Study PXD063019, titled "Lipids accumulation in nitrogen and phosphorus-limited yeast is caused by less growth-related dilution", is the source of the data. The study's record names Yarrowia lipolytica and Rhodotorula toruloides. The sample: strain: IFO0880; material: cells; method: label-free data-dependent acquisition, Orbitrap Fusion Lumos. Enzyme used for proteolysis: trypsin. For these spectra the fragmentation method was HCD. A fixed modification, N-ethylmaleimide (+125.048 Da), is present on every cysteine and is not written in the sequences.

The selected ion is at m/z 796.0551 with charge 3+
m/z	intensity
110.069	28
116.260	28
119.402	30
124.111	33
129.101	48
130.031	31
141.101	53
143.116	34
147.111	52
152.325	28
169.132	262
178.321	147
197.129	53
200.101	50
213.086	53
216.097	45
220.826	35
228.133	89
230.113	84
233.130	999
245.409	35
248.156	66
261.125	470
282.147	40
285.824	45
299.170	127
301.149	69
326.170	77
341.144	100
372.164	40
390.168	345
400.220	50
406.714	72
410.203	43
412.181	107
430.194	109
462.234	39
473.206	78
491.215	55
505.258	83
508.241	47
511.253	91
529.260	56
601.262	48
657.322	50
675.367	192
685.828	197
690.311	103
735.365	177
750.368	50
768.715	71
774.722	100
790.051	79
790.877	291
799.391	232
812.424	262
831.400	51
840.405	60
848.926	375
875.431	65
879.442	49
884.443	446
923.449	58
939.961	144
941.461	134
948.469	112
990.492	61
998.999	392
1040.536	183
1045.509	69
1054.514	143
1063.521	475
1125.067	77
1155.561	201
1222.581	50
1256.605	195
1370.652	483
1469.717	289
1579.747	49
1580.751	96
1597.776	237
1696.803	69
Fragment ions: y1 +K (147.111), y2 +T (248.156), y4 +EQ (505.258), y6 +GL (675.367), y7 +H (812.424), y7²⁺ (406.714), y8 +E (941.461), y9 +V (1040.536), y10 +D (1155.561), y11 +T (1256.605), y12 +N (1370.652), y12²⁺ (685.828), y13 +V (1469.717), y13²⁺ (735.365), y14 +Q (1597.776), y14²⁺ (799.391), y15²⁺ +V (848.926), y16²⁺ +A (884.443), y17²⁺ +Q (948.469), y18²⁺ +T (998.999), y19²⁺ +E (1063.521), b2 +M(ox)I (261.125), b3 +E (390.168), b4 +T (491.215), b6 +QA (690.311), y1-H2O (129.101), y8-H2O (923.449), y8-H2O²⁺ (462.234), y14-NH3 (1580.751), y14-NH3²⁺ (790.877), y15-NH3²⁺ (840.405), y16-H2O²⁺ (875.431), y17-NH3²⁺ (939.961), y18-NH3²⁺ (990.492), y19-H2O²⁺ (1054.514), b2-CH4SO (197.129), b3-CH4SO (326.170), b4-H2O (473.206), b5-H2O (601.262), a2 (233.130), precursor-CH4SO³⁺ (774.722), precursor-H2O³⁺ (790.051), int(QA) (200.101), int(NT) (216.097), int(VQ) (228.133), int(TQ) (230.113), int(QAV) (299.170), int(TQA) (301.149), int(TQAV) (400.220), int(ETQA) (430.194), imm(H) (110.069)
Peptide matches: {"M(ox)IETQAVQVNTDVEHGLEQTK": "very high"}
Modified residues: oxidation on M1 | Formula: C99H164N28O38S | Calculated monoisotopic mass: 2385.1482 Da | Mass error: -2.0 ppm | Cleavages seen: 17 of 20 | Protein: t-SNARE coiled-coil homology domain-containing protein (AAT19DRAFT_9127, A0A2T0AJ83)